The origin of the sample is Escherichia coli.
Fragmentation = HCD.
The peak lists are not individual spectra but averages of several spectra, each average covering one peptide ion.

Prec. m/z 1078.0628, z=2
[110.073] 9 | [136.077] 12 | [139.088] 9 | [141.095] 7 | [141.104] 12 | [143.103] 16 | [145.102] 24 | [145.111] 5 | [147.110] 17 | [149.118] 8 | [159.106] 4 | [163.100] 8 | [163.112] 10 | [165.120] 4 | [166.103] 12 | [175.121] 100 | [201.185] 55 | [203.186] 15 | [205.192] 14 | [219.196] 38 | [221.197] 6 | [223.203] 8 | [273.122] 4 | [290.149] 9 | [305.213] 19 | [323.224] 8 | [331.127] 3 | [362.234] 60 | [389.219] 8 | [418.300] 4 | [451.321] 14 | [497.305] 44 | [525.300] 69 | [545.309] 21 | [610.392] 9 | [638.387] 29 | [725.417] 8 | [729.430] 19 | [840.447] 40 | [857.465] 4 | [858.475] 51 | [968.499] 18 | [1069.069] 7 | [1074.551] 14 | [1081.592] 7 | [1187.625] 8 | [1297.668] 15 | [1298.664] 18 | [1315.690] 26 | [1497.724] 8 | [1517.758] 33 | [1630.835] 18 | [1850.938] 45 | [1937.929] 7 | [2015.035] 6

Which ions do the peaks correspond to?
175.121 y_1 | 525.300 b_2 | 362.234 b_1 | 858.475 y_8 | 497.305 a_2 | 840.447 b_5 | 1517.758 y_14 | 638.387 b_3 | 1315.690 y_12 | 545.309 y_5 | 729.430 y_7 | 305.213 whole tag | 1630.835 y_15 | 968.499 b_6 | 1298.664 y_12-17 | 1297.668 b_9 | 1074.551 y_10 | 136.077 Y immonium | 290.149 y_2 | 610.392 a_3 | 389.219 y_3 | 1187.625 y_11 | 725.417 b_4 | 1069.069 parent-18(2+) | 1081.592 b_7 | 273.122 y_2-17 | 331.127 int SDQ

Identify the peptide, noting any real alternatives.
[iTRAQ8plex]-GYISDQLTDEAIGVVDR
Est. probability: 99%

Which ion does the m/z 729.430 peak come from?
That peak, m/z 729.430, is y_7: the last 7 residues (AIGVVDR), charge 1+.

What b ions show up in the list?
b1, b2, b3, b4, b5, b6, b7 and b9.

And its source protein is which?
Uncharacterized sulfatase YdeN (ydeN, P77318), residues 252 to 268.

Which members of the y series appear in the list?
y1, y2, y3, y5, y7, y8, y10, y11, y12, y14 and y15.